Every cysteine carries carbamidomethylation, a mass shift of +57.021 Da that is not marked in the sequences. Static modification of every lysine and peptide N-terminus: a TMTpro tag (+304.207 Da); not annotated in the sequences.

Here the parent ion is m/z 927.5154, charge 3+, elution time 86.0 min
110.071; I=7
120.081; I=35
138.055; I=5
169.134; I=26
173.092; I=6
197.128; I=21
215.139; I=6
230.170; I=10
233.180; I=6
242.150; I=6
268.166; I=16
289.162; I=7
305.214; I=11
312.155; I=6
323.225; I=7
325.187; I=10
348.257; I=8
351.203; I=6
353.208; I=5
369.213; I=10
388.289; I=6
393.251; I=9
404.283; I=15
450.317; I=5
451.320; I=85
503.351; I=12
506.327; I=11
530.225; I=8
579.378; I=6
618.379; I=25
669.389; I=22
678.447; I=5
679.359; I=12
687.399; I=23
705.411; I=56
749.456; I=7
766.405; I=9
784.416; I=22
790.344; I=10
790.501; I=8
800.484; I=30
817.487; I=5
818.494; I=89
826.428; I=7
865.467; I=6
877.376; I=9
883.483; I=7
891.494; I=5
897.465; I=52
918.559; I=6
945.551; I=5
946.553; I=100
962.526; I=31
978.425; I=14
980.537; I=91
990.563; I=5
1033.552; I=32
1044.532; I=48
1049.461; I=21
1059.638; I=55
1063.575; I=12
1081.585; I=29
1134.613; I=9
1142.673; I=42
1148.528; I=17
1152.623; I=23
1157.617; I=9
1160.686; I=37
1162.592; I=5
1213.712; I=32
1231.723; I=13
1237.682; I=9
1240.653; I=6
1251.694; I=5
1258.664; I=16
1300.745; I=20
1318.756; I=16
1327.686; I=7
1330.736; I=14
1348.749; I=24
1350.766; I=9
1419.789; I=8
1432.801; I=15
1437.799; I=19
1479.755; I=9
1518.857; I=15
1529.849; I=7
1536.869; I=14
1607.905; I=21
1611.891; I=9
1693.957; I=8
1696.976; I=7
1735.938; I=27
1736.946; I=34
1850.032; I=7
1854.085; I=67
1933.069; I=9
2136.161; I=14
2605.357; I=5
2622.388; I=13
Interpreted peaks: y1 at 451.320, y2 at 669.389, y3 at 784.416, y4 at 883.483, y5 at 980.537, y6 at 1081.585, y7 at 1152.623, y8 at 1251.694, y9 at 1348.749, b1 at 404.283, b2 at 503.351, b3 at 618.379, b4 at 705.411, b5 at 818.494, b6 at 946.553, b7 at 1059.638, b8 at 1160.686, b9 at 1231.723, b10 at 1318.756, b11 at 1432.801, b12 at 1529.849, y3-H2O at 766.405, y4-H2O at 865.467, y5-H2O at 962.526, y6-H2O at 1063.575, y7-H2O at 1134.613, y9-H2O at 1330.736, b4-H2O at 687.399, b5-H2O at 800.484, b8-H2O at 1142.673, b9-H2O at 1213.712, b10-H2O at 1300.745, b13-NH3 at 1611.891, a5 at 790.501, a6 at 918.559, int PV-CO at 169.134, int TA at 173.092, int PV at 197.128, int LT at 215.139, int LQ at 242.150, int PVA at 268.166, int PVD at 312.155, int PVAT at 369.213, int PVDW[Dioxidation] at 530.225, intact tag at 305.214
Best candidate: VVDSLQLTASNPVATPVDW[Dioxidation]K (0.90)
Modified residues: dioxidation on W19; Chemical formula: C112[13C]14H204N26[15N]4O39; Monoisotopic mass: 2779.5253 Da; Error: -0.3 ppm; Bond coverage: 19 of 19; Neutral mass: 2779.524 Da

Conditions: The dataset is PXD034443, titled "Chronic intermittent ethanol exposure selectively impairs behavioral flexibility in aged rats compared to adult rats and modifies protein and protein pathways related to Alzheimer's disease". Organism of origin: Rattus norvegicus. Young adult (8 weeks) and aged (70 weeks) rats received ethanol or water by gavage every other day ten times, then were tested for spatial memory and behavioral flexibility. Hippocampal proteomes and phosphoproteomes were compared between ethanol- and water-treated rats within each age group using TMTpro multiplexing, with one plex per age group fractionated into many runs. Experimental condition: material: hippocampus; time: aged (70 weeks old at start); tmt mix: ethanol gavage and water gavage rats; fraction: 6. Protein digestion was performed with trypsin. Acquisition instrument: Q Exactive HF.